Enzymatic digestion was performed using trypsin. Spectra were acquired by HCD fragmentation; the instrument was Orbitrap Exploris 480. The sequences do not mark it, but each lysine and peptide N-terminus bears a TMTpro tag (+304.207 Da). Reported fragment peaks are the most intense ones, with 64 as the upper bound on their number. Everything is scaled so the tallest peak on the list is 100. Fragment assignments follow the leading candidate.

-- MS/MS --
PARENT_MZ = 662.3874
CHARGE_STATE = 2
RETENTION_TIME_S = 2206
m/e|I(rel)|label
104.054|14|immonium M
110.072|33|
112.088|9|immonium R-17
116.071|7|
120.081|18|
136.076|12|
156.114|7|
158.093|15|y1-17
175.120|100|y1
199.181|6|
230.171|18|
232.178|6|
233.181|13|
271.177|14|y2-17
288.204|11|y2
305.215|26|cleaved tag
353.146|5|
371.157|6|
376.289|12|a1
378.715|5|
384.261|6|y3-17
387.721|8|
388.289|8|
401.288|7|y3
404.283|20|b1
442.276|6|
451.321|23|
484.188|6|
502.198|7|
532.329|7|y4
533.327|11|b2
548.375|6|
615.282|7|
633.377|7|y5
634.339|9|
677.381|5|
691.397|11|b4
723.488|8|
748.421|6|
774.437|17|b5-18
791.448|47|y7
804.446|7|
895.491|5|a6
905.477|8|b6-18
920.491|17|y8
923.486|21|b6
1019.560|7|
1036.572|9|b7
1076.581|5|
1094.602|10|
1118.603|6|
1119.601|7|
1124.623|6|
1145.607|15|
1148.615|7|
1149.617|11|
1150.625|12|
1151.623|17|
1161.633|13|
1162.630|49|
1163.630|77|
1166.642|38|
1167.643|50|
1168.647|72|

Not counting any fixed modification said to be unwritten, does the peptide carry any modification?
None to report.

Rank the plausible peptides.
VEGTTMLIR (confidence 99%)

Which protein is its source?
Iron-sulfur cluster assembly factor IBA57, mitochondrial (Iba57, Q8CAK1), residues 180 to 188.

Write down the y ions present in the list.
y1, y2, y3, y4, y5, y7 and y8.

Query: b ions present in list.
b1, b2, b4, b6 and b7.